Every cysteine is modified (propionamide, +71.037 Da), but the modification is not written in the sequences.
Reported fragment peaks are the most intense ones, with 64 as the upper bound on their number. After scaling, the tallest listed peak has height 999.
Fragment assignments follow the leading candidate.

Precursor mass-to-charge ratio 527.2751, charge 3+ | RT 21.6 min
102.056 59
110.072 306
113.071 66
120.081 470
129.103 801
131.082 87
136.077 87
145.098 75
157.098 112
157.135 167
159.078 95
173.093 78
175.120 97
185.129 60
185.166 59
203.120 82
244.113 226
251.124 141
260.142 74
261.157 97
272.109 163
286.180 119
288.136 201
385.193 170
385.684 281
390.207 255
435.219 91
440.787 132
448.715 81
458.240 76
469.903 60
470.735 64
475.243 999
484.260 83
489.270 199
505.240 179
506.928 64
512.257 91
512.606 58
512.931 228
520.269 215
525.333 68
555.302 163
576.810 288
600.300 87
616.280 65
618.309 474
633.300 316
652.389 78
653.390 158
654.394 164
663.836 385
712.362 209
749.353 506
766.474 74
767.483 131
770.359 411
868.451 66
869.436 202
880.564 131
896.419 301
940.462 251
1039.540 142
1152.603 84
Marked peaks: y1 = 175.120 | y4 = 390.207 | y5 = 505.240 | y6 = 633.300 | y7 = 770.359 | y7(2+) = 385.684 | y8 = 869.436 | y8(2+) = 435.219 | y9 = 940.462 | y9(2+) = 470.735 | y10 = 1039.540 | y10(2+) = 520.269 | y11 = 1152.603 | y11(2+) = 576.810 | y12(2+) = 663.836 | y13(2+) = 712.362 | y13(3+) = 475.243 | b2 = 157.098 | y5-H2O(2+) = 244.113 | y6-NH3 = 616.280 | a2 = 129.103 | internal AS-CO = 131.082 | internal AS = 159.078 | internal PC = 272.109 | internal PCL = 385.193 | internal VPCL = 484.260 | internal PCLVA = 555.302 | immonium H = 110.072
Candidate: GVPCLVAVHQN[+0.9840]ASGR
Match probability: 98%
Alternative assignments: none close
Precursor error: +6.2 ppm
Matched intensity: 57%
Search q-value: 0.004
Order taken from the database: G1-V2, A12-G14

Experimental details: The sample was obtained from Desulfofundulus sp. TPOSR. The sample: strain: TPOSR (DSM 110707); genome: GCF_011393055.1; material: cells; treatment: lactate (20 mM) as electron donor; time: mid-exponential phase. Proteins were digested with trypsin. MS2 spectra: HCD, acquired on Orbitrap Exploris 480.